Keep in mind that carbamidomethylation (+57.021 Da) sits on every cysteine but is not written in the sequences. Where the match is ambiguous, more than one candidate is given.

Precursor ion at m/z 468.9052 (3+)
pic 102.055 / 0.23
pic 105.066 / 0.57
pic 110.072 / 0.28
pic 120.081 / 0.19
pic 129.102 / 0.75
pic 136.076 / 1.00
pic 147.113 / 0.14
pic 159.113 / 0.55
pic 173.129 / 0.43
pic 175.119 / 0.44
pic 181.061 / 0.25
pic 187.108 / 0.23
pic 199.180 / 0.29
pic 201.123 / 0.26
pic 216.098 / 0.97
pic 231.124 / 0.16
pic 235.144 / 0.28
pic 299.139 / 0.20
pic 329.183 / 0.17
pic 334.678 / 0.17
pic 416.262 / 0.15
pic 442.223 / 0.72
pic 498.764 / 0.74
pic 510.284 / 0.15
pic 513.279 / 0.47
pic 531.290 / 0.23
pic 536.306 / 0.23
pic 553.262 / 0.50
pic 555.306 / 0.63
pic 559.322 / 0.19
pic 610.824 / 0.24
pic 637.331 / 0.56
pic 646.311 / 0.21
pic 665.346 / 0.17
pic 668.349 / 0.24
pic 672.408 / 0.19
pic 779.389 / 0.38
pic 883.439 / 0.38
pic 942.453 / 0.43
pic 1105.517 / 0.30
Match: ISVYYNESSSKK, 99%
Molecular formula: C62H97N15O22
Monoisotopic mass: 1403.6933 Da
Error: +0.4 ppm
Share of listed intensity explained: 34%
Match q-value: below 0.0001
Protein match: Tubulin beta-6 chain (Tubb6, Q922F4)
Protein's organism: Mus musculus
Neutral mass: 1403.694 Da
Order taken from the database: S8-K11
Peak labels:
mz,ion
102.055,immonium E
129.102,y1-H2O+
136.076,immonium Y
147.113,y1+
173.129,a2+
201.123,b2+
536.306,y5+
553.262,y9++
646.311,y11++
665.346,y6+
779.389,y7+
942.453,y8+
1105.517,y9+

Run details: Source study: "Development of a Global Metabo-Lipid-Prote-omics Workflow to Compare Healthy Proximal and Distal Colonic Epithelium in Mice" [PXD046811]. The sample derives from Mus musculus. Sample details: genotype: wild type; health: healthy. Protease: trypsin. Acquisition details: instrument Q Exactive HF-X, fragmentation HCD.